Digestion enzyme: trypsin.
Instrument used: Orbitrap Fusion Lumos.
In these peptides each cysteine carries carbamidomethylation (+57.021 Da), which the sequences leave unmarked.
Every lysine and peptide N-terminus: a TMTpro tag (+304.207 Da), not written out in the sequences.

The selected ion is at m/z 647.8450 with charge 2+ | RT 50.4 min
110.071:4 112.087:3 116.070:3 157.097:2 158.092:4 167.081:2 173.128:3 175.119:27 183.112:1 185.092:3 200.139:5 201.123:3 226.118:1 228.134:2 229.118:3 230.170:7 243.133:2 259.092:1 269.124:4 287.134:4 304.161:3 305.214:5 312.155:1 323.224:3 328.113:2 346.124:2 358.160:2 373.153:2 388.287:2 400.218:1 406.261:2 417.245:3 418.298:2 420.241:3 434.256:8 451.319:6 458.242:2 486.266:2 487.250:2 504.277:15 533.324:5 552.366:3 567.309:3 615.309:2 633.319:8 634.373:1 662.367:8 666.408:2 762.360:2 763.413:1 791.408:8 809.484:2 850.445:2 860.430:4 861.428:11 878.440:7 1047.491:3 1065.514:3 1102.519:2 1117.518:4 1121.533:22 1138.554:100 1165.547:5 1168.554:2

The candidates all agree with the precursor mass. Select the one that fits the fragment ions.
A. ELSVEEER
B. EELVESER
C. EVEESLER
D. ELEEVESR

Option C.

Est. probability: 99%
Annotation:
| m/z | ion |
|---|---|
| 175.119 | y1 |
| 304.161 | y2 |
| 417.245 | y3 |
| 504.277 | y4 |
| 633.319 | y5 |
| 762.360 | y6 |
| 861.428 | y7 |
| 434.256 | b1 |
| 533.324 | b2 |
| 662.367 | b3 |
| 791.408 | b4 |
| 878.440 | b5 |
| 158.092 | y1-NH3 |
| 287.134 | y2-NH3 |
| 400.218 | y3-NH3 |
| 486.266 | y4-H2O |
| 487.250 | y4-NH3 |
| 615.309 | y5-H2O |
| 860.430 | b5-H2O |
| 406.261 | a1 |
| 634.373 | a3 |
| 763.413 | a4 |
| 850.445 | a5 |
| 328.113 | int EES-H2O |
| 346.124 | int EES |
| 358.160 | int VEE |
| 112.087 | immonium R-NH3 |
| 305.214 | cleaved tag |